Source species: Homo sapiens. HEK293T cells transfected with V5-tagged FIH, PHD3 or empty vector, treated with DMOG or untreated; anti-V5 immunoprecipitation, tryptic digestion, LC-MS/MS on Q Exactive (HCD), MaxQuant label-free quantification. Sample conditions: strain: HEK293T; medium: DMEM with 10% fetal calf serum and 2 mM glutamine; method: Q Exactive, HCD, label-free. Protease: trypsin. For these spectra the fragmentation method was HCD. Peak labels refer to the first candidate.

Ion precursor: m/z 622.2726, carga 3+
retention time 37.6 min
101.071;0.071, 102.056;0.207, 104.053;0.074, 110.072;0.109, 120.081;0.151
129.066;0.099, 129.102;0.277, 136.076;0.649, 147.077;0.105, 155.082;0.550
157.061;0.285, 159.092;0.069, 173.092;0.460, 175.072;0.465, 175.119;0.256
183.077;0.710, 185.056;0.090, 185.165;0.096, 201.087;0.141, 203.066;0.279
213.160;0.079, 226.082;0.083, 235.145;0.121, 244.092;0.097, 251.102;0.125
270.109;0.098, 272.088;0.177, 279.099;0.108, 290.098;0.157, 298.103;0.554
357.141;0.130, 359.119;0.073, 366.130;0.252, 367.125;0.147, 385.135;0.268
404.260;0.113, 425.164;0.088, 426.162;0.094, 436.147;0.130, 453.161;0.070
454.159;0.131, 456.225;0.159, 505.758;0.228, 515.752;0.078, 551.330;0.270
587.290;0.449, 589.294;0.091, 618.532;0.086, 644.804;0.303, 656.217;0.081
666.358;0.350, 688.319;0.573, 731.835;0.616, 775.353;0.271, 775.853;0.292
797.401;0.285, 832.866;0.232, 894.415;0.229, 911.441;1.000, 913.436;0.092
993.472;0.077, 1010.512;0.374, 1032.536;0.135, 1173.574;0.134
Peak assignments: y7 at 911.441, b2-H2O at 183.077, imm. Y at 136.076, y12++ at 731.835, y11++ at 688.319, b3-H2O at 298.103, int SS at 175.072, a2 at 173.092, y9++ at 587.290, y8 at 1010.512, y5 at 666.358, y10++ at 644.804, y13++ isotope at 775.853, y6 at 797.401, int SS-H2O at 157.061, int DS at 203.066, y13++ at 775.353, y4 at 551.330, b4-H2O at 385.135, y1 at 175.119, int SDY at 366.130, y14++ at 832.866, y7-NH3 at 894.415, y8++ at 505.758, a1 at 102.056, int DSS-H2O at 272.088, y7++ at 456.225, int DSS at 290.098, imm. F at 120.081, b2 at 201.087, y9 at 1173.574, int DY-CO at 251.102, y3 at 404.260, int DY at 279.099, int SS-CO at 147.077, int DS-H2O at 185.056, imm. M at 104.053, int SSDY at 453.161
Proposed sequence: EADSSSDYVNMDFTKR (99%)
Elemental formula: C77H117N21O31S
Calculated monoisotopic mass: 1863.7945 Da
Intensity explained: 78%
Backbone bonds with an ion: 13 of 15
Species: Homo sapiens
Order not shown by the fragments: E1-A2, T14-K15